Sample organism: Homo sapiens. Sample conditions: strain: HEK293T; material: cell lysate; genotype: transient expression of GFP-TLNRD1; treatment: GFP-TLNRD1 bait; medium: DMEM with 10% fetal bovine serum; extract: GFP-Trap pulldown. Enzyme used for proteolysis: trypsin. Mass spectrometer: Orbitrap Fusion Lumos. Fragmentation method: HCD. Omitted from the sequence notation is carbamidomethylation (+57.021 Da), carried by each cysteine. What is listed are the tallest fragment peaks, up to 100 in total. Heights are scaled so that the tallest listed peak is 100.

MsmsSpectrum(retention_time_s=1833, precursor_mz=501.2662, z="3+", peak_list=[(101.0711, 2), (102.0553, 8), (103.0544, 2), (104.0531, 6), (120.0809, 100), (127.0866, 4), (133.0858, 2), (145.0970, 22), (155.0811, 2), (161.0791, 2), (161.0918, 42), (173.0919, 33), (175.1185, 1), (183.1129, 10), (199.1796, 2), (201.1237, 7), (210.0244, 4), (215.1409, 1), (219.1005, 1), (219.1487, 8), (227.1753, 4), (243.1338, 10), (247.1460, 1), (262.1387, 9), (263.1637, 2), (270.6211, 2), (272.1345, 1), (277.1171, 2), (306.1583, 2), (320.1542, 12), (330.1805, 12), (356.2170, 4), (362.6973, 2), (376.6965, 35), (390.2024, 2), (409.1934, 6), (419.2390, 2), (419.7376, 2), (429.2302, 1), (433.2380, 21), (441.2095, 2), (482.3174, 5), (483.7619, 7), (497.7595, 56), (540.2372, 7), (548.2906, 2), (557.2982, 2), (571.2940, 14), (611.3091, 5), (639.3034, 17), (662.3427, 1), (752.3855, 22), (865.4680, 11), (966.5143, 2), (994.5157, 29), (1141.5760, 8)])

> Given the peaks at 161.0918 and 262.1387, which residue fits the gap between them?
Here the gap is 101.0469, a match for threonine (T) with its residue mass of 101.0477.

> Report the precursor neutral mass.
It comes to 1500.777 Da, via (m/z − 1.00728) × 3.

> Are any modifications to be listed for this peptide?
Modifications to report: none.

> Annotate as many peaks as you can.
imm F 120.08
b8++ 497.76
y2+ 161.09
b6++ 376.70
internal-TA 173.09
b8+ 994.52
b6+ 752.39
internal-TA-CO 145.10
b7++ 433.24
b5+ 639.30
b9++ 571.29
b5++ 320.15
b7+ 865.47
internal-LE 243.13
internal-VT-H2O 183.11
y3+ 262.14
imm E 102.06
b9+ 1141.58
internal-FV-CO 219.15
internal-VT 201.12
b4+ 540.24
b3+ 409.19
imm M 104.05
a5+ 611.31
internal-LLE 356.22
internal-LL 227.18
a8+ 966.51
internal-LEF 390.20
internal-EF 277.12
internal-LL-CO 199.18
internal-TA-H2O 155.08
b4++ 270.62
b2+ 272.13
b11-H2O++ 662.34
internal-FV 247.15

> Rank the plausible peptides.
RDHMVLLEFVTAA (0.99)

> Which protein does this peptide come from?
Green fluorescent protein (GFP, P42212, Aequorea victoria), residues 215 to 227.

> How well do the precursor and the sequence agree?
Using the theoretical m/z of 501.2659, one obtains an error of +0.6 ppm.

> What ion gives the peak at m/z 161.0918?
m/z: 161.0918 | Ion: y2+ | Description: the last 2 residues (AA), charge 1+

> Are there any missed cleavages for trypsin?
The number of missed sites is 1: after R1.